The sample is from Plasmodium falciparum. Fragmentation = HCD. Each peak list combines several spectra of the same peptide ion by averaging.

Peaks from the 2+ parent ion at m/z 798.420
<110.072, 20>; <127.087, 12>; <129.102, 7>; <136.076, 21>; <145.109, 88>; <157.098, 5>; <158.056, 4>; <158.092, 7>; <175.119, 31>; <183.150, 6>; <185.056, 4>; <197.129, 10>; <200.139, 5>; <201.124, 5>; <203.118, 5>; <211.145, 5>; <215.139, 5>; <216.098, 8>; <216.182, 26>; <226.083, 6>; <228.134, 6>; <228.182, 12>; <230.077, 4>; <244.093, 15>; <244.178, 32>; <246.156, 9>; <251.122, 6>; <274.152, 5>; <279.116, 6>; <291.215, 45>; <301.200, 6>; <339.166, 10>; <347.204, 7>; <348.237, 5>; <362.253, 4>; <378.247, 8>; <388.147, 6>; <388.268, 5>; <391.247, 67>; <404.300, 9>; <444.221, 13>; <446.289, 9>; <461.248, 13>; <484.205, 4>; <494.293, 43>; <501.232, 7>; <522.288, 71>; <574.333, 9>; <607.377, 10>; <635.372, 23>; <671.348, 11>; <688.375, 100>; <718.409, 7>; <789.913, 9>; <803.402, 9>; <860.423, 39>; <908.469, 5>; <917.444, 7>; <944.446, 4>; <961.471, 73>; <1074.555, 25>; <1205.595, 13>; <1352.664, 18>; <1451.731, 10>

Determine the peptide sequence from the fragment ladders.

From precursor m/z 798.420 and charge 2+, the neutral mass comes to 1594.825 Da.

y-ion series, C-terminus onward, starting at 19.018 (water plus a proton):
y1 175.119: +156.101 = R
y2 246.156: +71.037 = A
y3 347.204: +101.048 = T
y4 461.248: +114.044 = N
y5 574.333: +113.085 = L/I
y6 688.375: +114.042 = N
y7 803.402: +115.027 = D
y8 860.423: +57.021 = G
y9 961.471: +101.048 = T
y10 1074.555: +113.084 = L/I
y11 1205.595: +131.040 = M
y12 1352.664: +147.069 = F
From: last y ion; to: whole peptide (MH+); difference: 243.17 = V with the terminal +144.10

b ions: N-terminus first, starting mass one proton (1.007):
b1 244.178: +243.171 = V with the terminal +144.10
b2 391.247: +147.069 = F
b3 522.288: +131.041 = M
b4 635.372: +113.084 = L/I
b(n) 908.469: +273.097 = perhaps S + W (order unknown)

Matched to [iTRAQ4plex]-VFMITGDNINTAR, 1594.826 Da calc. The masses do not tell L from I, so that choice is not read from the ladders.

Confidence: 99%
Peak labels: {"y6": 688.375, "tag ion": 145.109, "y9": 961.471, "b3": 522.288, "b2": 391.247, "a3": 494.293, "y8": 860.423, "b1": 244.178, "y1": 175.119, "a1": 216.182, "y10": 1074.555, "b4": 635.372, "y12": 1352.664, "y11": 1205.595, "y4": 461.248, "y4-NH3": 444.221, "y6-NH3": 671.348, "a4": 607.377, "internal-IT-H2O": 197.129, "precursor-NH3 2+": 789.913, "y2": 246.156, "y7": 803.402, "y5": 574.333, "internal-NT": 216.098, "y1-NH3": 158.092, "b5-H2O": 718.409, "y3": 347.204, "internal-NI": 228.134, "internal-FM": 279.116, "internal-TGDN": 388.147, "internal-FM-CO": 251.122, "b7": 908.469, "internal-IT": 215.139, "internal-NI-CO": 200.139, "y9-NH3": 944.446, "internal-DN": 230.077}